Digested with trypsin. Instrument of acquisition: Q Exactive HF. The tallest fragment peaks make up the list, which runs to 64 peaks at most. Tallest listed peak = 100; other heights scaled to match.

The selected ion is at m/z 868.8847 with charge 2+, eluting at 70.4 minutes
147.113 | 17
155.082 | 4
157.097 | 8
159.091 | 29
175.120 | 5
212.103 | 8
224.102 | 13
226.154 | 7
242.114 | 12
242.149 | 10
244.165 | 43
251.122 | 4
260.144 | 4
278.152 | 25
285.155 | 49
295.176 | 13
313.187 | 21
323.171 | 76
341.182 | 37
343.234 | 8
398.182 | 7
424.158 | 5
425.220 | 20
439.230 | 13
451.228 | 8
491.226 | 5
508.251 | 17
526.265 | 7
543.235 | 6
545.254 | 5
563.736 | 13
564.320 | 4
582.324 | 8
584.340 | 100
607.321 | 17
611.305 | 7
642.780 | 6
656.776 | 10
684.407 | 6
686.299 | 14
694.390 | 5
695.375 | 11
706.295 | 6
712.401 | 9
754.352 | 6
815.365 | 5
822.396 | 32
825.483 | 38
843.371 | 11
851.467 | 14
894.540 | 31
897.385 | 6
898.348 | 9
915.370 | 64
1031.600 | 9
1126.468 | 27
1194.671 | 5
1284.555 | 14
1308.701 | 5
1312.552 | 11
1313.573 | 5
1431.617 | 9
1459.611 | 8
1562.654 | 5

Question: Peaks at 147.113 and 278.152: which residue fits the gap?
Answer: The gap amounts to 131.039; the matching residue is methionine (M) at residue mass 131.040.

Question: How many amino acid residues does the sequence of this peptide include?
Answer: Length: 14 residues.

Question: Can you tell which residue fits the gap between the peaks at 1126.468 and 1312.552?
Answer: Gap of 186.084 observed, consistent with residue mass 186.079 for tryptophan (W).

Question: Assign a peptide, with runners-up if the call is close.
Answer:
1) NDGHYRGDPNWFMK (prob. 99%)

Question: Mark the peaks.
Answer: 147.113 = y1, 159.091 = imm. W, 260.144 = y2-H2O, 278.152 = y2, 398.182 = int PNW, 424.158 = b4, 425.220 = y3, 545.254 = int PNWF, 563.736 = b10^2+, 611.305 = y4, 656.776 = b11^2+, 754.352 = y12^2+, 822.396 = y6, 898.348 = b8-NH3, 915.370 = b8, 1126.468 = b10, 1284.555 = a11, 1312.552 = b11, 1431.617 = a12, 1459.611 = b12

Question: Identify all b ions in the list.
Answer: b4, b8, b10, b11 and b12.